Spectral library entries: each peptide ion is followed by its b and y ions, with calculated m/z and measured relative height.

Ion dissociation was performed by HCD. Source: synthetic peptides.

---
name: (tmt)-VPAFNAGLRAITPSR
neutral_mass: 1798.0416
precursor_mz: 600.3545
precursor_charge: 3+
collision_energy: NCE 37
mz: [175.12, 329.24, 359.20, 460.25, 485.79, 497.33, 521.31, 573.34, 578.35, 613.86, 644.37, 651.87, 670.41, 687.39, 720.93, 735.91, 758.44, 800.47, 812.97, 829.48, 886.50, 999.58]
intensity: [20.0, 40.0, 6.0, 6.0, 1.0, 11.0, 3.0, 5.0, 6.0, 2.0, 17.0, 2.0, 5.0, 3.0, 15.0, 100.0, 6.0, 2.0, 11.0, 2.0, 5.0, 2.0]
assignment: ["y1+", "b1+", "y3+", "y4+", "y9++", "b3+", "y10++", "y5+", "b9++", "b10++", "y6+", "y12++", "b11++", "y13++", "b12++", "y14++", "b5+", "y7+", "b14++", "b6+", "b7+", "b8+"]

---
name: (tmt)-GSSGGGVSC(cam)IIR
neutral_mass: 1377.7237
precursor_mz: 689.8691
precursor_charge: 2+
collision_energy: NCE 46
mz: [175.12, 287.19, 288.20, 374.22, 401.29, 461.26, 518.28, 561.32, 575.30, 632.32, 648.35, 731.39, 747.42, 804.44, 818.42, 861.46, 918.48, 978.45, 1005.51, 1092.55]
intensity: [85.0, 17.0, 11.0, 12.0, 7.0, 8.0, 10.0, 5.0, 18.0, 100.0, 6.0, 34.0, 2.0, 3.0, 30.0, 3.0, 6.0, 15.0, 5.0, 3.0]
assignment: ["y1+", "b1+", "y2+", "b2+", "y3+", "b3+", "b4+", "y4+", "b5+", "b6+", "y5+", "b7+", "y6+", "y7+", "b8+", "y8+", "y9+", "b9+", "y10+", "y11+"]

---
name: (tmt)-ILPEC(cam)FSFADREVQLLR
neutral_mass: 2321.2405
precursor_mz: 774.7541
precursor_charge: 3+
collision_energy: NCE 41
mz: [175.12, 288.20, 343.25, 401.29, 456.34, 457.28, 514.80, 529.35, 550.31, 553.39, 623.85, 628.41, 667.36, 682.43, 757.46, 783.40, 820.91, 842.46, 847.92, 913.56, 933.96, 961.49, 989.53, 990.50, 1018.03, 1074.57, 1076.56]
intensity: [73.0, 8.0, 100.0, 7.0, 73.0, 29.0, 1.0, 7.0, 2.0, 1.0, 2.0, 16.0, 2.0, 28.0, 14.0, 1.0, 8.0, 13.0, 7.0, 5.0, 15.0, 10.0, 2.0, 8.0, 2.0, 2.0, 3.0]
assignment: ["y1+", "y2+", "b1+", "y3+", "b2+", "y7++", "y8++", "y4+", "y9++", "b3+", "y10++", "y5+", "y11++", "b4+", "y6+", "b11++", "y13++", "b5+", "b12++", "y7+", "y15++", "b14++", "b6+", "y16++", "b15++", "b16++", "b7+"]

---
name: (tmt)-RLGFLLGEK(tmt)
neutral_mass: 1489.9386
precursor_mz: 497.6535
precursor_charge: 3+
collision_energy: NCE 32
mz: [193.64, 278.69, 352.23, 376.28, 386.27, 408.77, 465.31, 493.82, 505.32, 556.38, 558.34, 562.34, 675.42, 703.45, 788.51, 816.53, 929.61]
intensity: [3.0, 3.0, 11.0, 25.0, 1.0, 30.0, 36.0, 12.0, 17.0, 1.0, 14.0, 100.0, 31.0, 5.0, 7.0, 11.0, 2.0]
assignment: ["b1++", "b3++", "b4++", "y1+", "b1+", "b5++", "b6++", "b7++", "y2+", "b3+", "b8++", "y3+", "y4+", "b4+", "y5+", "b5+", "b6+"]

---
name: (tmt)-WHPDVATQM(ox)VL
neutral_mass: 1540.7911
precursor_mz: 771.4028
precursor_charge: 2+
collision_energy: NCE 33
mz: [132.10, 231.17, 378.21, 416.25, 432.73, 468.25, 506.26, 518.77, 553.31, 582.80, 656.32, 705.86, 765.39, 864.46, 935.49, 1036.54, 1164.60, 1311.64]
intensity: [1.0, 7.0, 8.0, 12.0, 21.0, 33.0, 3.0, 22.0, 51.0, 73.0, 100.0, 13.0, 22.0, 21.0, 28.0, 14.0, 14.0, 3.0]
assignment: ["y1+", "y2+", "y3+", "b1+", "b5++", "b6++", "y4+", "b7++", "b2+", "b8++", "b9++", "b10++", "b4+", "b5+", "b6+", "b7+", "b8+", "b9+"]

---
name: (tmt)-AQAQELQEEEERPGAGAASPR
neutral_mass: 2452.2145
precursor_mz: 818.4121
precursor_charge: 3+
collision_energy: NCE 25
mz: [175.12, 272.17, 301.21, 359.20, 392.21, 429.27, 470.26, 500.30, 534.78, 558.30, 599.30, 628.36, 663.82, 757.40, 783.41, 792.37, 835.91, 848.92, 870.49, 913.44, 948.47, 977.47, 998.55, 1012.99, 1048.02, 1077.01, 1091.53, 1127.59, 1256.63, 1385.67, 1514.72]
intensity: [11.0, 13.0, 29.0, 5.0, 12.0, 17.0, 89.0, 10.0, 100.0, 5.0, 57.0, 12.0, 60.0, 40.0, 75.0, 8.0, 86.0, 55.0, 18.0, 11.0, 7.0, 19.0, 12.0, 28.0, 23.0, 36.0, 66.0, 28.0, 16.0, 24.0, 13.0]
assignment: ["y1+", "y2+", "b1+", "y3+", "y9++", "b2+", "y10++", "b3+", "y11++", "y6+", "y12++", "b4+", "y13++", "b5+", "y9+", "y15++", "b12++", "y16++", "b6+", "y17++", "b15++", "y18++", "b7+", "y19++", "b18++", "y20++", "b19++", "b8+", "b9+", "b10+", "b11+"]